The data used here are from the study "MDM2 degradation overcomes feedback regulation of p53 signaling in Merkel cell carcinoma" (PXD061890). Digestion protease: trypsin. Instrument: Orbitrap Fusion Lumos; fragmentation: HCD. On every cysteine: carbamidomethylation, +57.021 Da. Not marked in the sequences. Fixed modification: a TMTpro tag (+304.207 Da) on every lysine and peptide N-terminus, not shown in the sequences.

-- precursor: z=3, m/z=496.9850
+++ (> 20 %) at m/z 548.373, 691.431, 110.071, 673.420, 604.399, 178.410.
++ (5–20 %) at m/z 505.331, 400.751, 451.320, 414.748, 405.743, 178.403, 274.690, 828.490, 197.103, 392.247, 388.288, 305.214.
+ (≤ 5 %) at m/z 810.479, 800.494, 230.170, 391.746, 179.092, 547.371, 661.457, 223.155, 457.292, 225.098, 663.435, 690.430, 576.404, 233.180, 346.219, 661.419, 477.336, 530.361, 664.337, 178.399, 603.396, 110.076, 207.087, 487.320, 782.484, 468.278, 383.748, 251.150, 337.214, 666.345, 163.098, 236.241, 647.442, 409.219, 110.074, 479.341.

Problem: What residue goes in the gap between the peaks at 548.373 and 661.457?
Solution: The difference is 113.084, which corresponds to leucine or isoleucine (L/I), residue mass 113.084.

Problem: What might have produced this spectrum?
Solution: SLVSHIPK (confidence 0.99)

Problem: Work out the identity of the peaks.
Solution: H immonium 110.071 | int(SH-CO) 197.103 | int(SH-H2O) 207.087 | int(HI-CO) 223.155 | int(SH) 225.098 | int(HI) 251.150 | y2++ 274.690 | tag ion 305.214 | b1 392.247 | b5-H2O++ 405.743 | b5++ 414.748 | y1 451.320 | a2 477.336 | b2-H2O 487.320 | b2 505.331 | y2-H2O 530.361 | y2 548.373 | a3 576.404 | b3 604.399 | y3 661.457 | a4 663.435 | b4-H2O 673.420 | b4 691.431 | a5 800.494 | b5-H2O 810.479 | b5 828.490

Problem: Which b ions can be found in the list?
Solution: b1, b2, b3, b4 and b5.

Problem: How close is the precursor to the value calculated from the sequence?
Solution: The mass error is +0.7 ppm, as the calculated m/z is 496.9846.

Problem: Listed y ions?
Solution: y1, y2 and y3.